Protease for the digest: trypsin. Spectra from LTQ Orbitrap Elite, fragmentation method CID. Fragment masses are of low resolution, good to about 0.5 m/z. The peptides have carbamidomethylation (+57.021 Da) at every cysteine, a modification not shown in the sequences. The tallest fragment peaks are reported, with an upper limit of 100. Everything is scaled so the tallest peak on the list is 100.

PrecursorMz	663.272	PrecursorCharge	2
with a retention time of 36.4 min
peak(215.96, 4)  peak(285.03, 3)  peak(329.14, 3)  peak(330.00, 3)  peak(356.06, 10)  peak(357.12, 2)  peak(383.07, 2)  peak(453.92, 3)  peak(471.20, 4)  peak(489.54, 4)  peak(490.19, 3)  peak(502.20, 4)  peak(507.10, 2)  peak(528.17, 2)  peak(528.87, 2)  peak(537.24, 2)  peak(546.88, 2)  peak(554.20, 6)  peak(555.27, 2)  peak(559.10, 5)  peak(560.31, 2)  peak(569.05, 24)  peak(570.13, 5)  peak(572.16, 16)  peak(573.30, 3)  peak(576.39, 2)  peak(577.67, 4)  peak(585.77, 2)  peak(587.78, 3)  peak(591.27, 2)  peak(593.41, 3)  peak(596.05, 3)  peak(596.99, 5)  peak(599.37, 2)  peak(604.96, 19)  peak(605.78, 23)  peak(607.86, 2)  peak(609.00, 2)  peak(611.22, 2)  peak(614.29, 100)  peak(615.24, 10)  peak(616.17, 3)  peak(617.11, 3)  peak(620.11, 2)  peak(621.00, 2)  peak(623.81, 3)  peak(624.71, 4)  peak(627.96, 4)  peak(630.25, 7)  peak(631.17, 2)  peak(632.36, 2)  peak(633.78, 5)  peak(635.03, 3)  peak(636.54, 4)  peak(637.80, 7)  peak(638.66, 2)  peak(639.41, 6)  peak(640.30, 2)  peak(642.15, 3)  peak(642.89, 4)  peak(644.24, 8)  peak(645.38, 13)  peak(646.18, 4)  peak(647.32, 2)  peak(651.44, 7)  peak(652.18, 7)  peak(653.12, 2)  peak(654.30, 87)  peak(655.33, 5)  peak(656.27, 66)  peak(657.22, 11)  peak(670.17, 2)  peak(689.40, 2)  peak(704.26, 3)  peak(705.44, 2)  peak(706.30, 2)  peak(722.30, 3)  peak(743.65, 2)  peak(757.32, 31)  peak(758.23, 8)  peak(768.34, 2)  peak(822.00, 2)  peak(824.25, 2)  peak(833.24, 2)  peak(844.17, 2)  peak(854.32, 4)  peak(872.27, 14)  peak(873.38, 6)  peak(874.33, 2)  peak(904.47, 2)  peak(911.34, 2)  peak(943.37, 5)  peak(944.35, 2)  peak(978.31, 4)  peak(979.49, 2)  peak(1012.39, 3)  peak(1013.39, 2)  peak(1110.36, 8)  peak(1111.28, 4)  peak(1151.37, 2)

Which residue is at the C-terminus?
R, arginine.

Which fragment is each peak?
- y4, 502.20
- y5 +G, 559.10
- y6 +P, 656.27
- y7 +T, 757.32
- y8 +D, 872.27
- y9 +A, 943.37
- y10 +S(ph), 1110.36
- b2 +SQ, 215.96
- b3 +S(ph), 383.07
- b5 +AD, 569.05
- b6 +T, 670.17
- b11, 1151.37
- y8-H2O, 854.32
- y10-H3PO4, 1012.39
- b3-H3PO4, 285.03
- b4-H3PO4, 356.06
- b5-H3PO4, 471.20
- b6-H3PO4, 572.16
- b6-H2O, 652.18
- a6, 642.15
- precursor-H3PO4^2, 614.29
- precursor-H2O^2, 654.30
- b4-H3PO4+i, 357.12
- b5+i, 570.13
- b6-H3PO4+i, 573.30
- y6+i, 657.22
- y7+i, 758.23
- y8+i, 873.38
- y9+i, 944.35
- y10+i, 1111.28

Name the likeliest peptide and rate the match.
SQS(ph)ADTPGPTER
Posterior probability: 0.90
Alternative assignments: S(ph)QSADTPGPTER (0.05)
Localization is not certain.

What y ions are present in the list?
y4, y5, y6, y7, y8, y9 and y10.

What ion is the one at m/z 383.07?
m/z 383.07 corresponds to b3, i.e. the first 3 residues (SQS), charge 1+.

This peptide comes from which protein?
Homer protein homolog 3 (Homer3, Q99JP6), residues 157 to 168.